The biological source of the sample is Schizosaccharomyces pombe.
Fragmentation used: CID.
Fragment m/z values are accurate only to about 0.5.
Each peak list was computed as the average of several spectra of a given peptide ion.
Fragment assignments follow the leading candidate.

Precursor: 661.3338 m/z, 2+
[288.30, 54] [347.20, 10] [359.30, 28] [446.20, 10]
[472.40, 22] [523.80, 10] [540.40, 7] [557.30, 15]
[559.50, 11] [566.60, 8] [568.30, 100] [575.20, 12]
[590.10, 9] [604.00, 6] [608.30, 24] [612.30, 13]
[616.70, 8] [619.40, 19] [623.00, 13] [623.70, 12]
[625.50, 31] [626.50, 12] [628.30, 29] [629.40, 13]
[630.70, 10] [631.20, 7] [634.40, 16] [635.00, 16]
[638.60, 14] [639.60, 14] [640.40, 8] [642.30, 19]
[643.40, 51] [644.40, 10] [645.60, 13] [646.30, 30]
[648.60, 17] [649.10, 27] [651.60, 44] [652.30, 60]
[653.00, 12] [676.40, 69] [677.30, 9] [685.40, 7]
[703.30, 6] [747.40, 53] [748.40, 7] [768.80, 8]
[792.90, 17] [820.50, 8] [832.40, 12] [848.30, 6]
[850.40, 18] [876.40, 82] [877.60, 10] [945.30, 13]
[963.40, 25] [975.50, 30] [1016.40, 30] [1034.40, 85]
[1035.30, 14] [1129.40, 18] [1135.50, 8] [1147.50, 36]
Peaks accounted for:
y2 +LR 288.30
y3 +A 359.30
y4 +I 472.40
y5 +M[Oxidation] 619.40
y6 +G 676.40
y7 +A 747.40
y8 +E 876.40
y9 +V 975.50
y10 +C[Carbamidomethyl] 1135.50
y10^2 568.30
b3 +SVC[Carbamidomethyl] 347.20
b4 +V 446.20
b5 +E 575.20
b6 +A 646.30
b7 +G 703.30
b8 +M[Oxidation] 850.40
b9 +I 963.40
b10 +A 1034.40
b11 +L 1147.50
b5-H2O 557.30
b6-H2O 628.30
b7-H2O 685.40
b8-H2O 832.40
b10-H2O 1016.40
parent-H2O^2 652.30
b6-H2O 13C 629.40
y6 13C 677.30
y7 13C 748.40
y8 13C 877.60
b10 13C 1035.30
Match: SVC[Carbamidomethyl]VEAGM[Oxidation]IALR (99%)
PTMs: carbamidomethylation on C3 and oxidation on M8; Protein match: 26S proteasome regulatory subunit 6A (tbp1, O14126); Location: 397-408; Order not fixed by the main ion series: S1-V2